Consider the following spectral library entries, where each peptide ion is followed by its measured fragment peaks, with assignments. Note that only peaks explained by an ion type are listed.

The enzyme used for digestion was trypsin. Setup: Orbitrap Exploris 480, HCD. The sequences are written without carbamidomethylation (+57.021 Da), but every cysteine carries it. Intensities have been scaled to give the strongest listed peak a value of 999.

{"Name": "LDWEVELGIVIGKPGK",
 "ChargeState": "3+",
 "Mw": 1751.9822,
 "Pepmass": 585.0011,
 "mzs": [301.187,159.092,201.123,599.387,486.303,698.458,229.119,129.102,868.563,147.113,186.123,942.450,316.129,981.650,302.114,431.157,1110.692,415.198,143.118,358.164,1209.758,130.086,215.140,243.135,544.241,340.150,270.182,211.108,772.356,274.119,171.113,811.538,299.209,155.082],
 "intensities": [999,971,938,831,736,624,475,470,399,355,351,297,228,200,196,185,184,174,168,156,156,155,140,139,131,129,127,124,117,116,113,110,109,105],
 "ion": ["y3","Imm-W","a2","y6","y5","y7","b2","y1-H2O","y9","y1","y2-H2O","b8","internal-WE","y10","internal-DW","internal-DWE","y11","b3","internal-LG-CO","internal-EVE","y12","y1-NH3","internal-EL-CO","internal-EL","b4","internal-EVE-H2O","internal-GIV","b2-H2O","b6","internal-DW-CO","internal-LG","y8","internal-IGK","internal-PG"]}
Confidence: 0.99